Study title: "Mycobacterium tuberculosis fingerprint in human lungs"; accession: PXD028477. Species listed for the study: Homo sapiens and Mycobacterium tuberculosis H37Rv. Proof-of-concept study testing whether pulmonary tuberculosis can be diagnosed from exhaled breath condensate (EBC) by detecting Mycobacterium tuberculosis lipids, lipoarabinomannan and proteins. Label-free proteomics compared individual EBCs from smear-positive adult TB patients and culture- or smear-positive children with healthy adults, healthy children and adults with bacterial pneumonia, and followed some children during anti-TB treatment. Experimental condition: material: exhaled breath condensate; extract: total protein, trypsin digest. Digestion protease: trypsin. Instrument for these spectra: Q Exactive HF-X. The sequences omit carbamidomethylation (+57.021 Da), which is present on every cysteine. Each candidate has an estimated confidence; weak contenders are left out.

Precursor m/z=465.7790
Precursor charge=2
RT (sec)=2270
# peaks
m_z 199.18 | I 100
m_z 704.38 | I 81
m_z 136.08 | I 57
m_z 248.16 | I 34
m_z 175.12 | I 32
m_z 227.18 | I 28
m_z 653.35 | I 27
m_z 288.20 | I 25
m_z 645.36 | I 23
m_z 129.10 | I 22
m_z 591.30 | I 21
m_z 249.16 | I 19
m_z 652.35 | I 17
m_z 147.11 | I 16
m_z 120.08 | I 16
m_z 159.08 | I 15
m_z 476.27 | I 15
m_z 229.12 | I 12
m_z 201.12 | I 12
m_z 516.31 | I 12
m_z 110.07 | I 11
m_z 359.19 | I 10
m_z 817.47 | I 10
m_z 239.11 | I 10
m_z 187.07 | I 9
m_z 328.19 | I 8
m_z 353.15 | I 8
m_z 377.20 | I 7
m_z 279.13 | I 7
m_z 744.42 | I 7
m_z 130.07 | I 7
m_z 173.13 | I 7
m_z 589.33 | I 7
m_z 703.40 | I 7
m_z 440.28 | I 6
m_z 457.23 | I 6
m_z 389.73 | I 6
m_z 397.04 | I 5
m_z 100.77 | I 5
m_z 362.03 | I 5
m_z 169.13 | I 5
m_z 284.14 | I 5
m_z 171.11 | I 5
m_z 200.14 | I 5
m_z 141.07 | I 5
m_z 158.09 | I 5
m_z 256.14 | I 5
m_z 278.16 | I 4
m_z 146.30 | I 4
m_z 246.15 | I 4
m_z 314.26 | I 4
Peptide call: LILDVETK (almost certain)
Elemental formula: C42H75N9O14; Monoisotopic mass: 929.5433 Da; Mass error: +0.1 ppm; Share of listed intensity explained: 49%; Bonds covered: 7 of 7; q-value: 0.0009; Protein match: DNA-directed RNA polymerase subunit alpha (rpoA, P9WGZ1); Location: 192-199; Organism: Mycobacterium tuberculosis; Neutral mass: 929.543 Da
Ion assignments: 129.10 (y1-H2O+), 147.11 (y1+), 199.18 (a2+), 201.12 (int(LD-CO)), 227.18 (b2+), 229.12 (int(LD)), 248.16 (y2+), 328.19 (int(LDV)), 359.19 (y3-H2O+), 377.20 (y3+), 457.23 (int(LDVE)), 476.27 (y4+), 591.30 (y5+), 704.38 (y6+), 817.47 (y7+)